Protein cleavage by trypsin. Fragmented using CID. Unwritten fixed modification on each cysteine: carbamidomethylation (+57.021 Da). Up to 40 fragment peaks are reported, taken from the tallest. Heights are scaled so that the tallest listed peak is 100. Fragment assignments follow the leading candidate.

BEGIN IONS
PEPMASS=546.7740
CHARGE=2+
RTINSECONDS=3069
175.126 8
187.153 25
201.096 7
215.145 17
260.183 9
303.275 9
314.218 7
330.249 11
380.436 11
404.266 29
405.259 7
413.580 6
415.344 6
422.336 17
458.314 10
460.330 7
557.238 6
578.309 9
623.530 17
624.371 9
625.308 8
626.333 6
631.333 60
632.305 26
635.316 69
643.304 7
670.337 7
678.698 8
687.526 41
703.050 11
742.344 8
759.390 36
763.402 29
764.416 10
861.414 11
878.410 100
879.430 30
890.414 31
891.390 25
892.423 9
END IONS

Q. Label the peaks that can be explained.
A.
y1 +R	175.126
y4 +QFQ	578.309
y5 +G	635.316
y6 +Q	763.402
y7 +D	878.410
b2 +TL	215.145
b6	643.304
y7-NH3	861.414
b6-H2O	625.308
a2	187.153
y6 13C	764.416

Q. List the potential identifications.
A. TLDQGQFQR
Posterior probability: 99%

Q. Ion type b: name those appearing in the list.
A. b2 and b6.

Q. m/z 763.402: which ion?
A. m/z 763.402 is due to y6, that is, the last 6 residues (QGQFQR), charge 1+.

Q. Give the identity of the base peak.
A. The peak at m/z 878.410 belongs to y7, i.e. the last 7 residues (DQGQFQR), charge 1+.